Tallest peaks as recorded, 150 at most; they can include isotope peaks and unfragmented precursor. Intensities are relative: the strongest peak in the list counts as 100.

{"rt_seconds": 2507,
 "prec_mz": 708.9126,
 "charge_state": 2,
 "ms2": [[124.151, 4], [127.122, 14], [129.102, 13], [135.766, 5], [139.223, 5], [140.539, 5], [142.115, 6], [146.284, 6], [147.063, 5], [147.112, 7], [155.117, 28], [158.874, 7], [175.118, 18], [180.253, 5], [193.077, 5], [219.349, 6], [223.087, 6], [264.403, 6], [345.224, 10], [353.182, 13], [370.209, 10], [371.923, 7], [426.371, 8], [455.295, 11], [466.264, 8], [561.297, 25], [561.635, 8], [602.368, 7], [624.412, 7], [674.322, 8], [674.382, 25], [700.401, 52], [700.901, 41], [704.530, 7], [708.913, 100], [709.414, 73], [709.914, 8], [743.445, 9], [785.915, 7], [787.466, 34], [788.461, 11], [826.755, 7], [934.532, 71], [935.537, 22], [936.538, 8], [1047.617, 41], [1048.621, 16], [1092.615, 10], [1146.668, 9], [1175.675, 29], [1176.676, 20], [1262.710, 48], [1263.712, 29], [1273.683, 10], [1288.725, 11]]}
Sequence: (+26)-KSQLFLISEAVR
Match probability: 0.90
Calculated monoisotopic mass: 1415.8136 Da | Precursor mass error: -2.1 ppm | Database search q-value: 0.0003 | From protein: L-aspartate oxidase (Fjoh_4056, A5FCK2) | Residues: 245-256 | Species: Flavobacterium johnsoniae | Precursor neutral mass: 1415.811 Da | Order taken from the database: S8-E9, A10-V11
Labelled peaks: 708.913 prec^2+, 709.414 prec^2+ 13C, 934.532 y8, 700.401 prec-17^2+, 1262.710 y11, 700.901 prec-17^2+ 13C, 1047.617 y9, 787.466 y7, 1263.712 y11 13C, 1175.675 y10, 155.117 b1, 674.382 y6, 561.297 y5, 935.537 y8 13C, 1176.676 y10 13C, 175.118 y1, 1048.621 y9 13C, 127.122 a1, 353.182 b3-17, 370.209 b3, 345.224 y3, 743.445 b6, 466.264 b4-17, 936.538 y8 13C2, 709.914 prec^2+ 13C2

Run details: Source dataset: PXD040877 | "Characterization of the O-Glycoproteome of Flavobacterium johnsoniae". The sample is from Flavobacterium johnsoniae UW101. The peptides come from proteins digested with trypsin. Note that the instrument was Orbitrap Fusion Lumos.